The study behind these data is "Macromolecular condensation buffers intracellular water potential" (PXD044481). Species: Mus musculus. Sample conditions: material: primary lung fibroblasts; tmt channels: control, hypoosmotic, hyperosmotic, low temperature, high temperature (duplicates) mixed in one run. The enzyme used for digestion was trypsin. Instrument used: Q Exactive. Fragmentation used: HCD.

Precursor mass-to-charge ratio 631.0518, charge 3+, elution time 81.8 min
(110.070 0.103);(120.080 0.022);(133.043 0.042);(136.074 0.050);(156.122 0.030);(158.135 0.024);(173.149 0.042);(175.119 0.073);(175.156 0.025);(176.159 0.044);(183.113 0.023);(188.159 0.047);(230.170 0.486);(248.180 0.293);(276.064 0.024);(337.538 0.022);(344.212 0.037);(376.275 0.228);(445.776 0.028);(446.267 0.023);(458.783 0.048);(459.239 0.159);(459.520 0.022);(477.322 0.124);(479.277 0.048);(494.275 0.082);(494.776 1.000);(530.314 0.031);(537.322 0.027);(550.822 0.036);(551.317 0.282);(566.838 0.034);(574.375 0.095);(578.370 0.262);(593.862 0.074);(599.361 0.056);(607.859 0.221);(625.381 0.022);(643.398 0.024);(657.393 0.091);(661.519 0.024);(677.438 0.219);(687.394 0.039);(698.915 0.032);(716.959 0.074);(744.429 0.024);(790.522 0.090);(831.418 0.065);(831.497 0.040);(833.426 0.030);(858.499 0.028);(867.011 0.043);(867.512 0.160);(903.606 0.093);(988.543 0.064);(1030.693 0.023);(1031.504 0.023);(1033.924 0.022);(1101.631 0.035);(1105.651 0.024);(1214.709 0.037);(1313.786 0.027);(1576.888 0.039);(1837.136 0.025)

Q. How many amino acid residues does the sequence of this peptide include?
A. The peptide is 11 residues long.

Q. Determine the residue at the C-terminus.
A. K, lysine.

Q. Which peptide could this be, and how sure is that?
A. [TMT6plex]-NDK[TMT6plex]GDIIVTTK[TMT6plex]
ID confidence: confident

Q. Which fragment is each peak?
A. 494.776 [b_5++], 230.170 [whole tag], 551.317 [b_6++], 578.370 [y_3], 376.275 [y_1], 607.859 [b_7++], 677.438 [y_4], 459.239 [b_2], 477.322 [y_2], 903.606 [y_6], 657.393 [b_8++], 790.522 [y_5], 716.959 [y_9++], 988.543 [b_5], 1214.709 [b_7], 344.212 [b_1], 1101.631 [b_6], 698.915 [b_9-H2O++], 530.314 [internal DK[TMT6plex]G], 1313.786 [b_8], 643.398 [internal K[TMT6plex]GDI], 625.381 [precursor-NH3+++]

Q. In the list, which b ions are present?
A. b1, b2, b5, b6, b7 and b8.

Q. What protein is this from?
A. Exocyst complex component 2 (Exoc2, Q9D4H1), residues 69 to 79 (other genes whose proteins hold it: 2).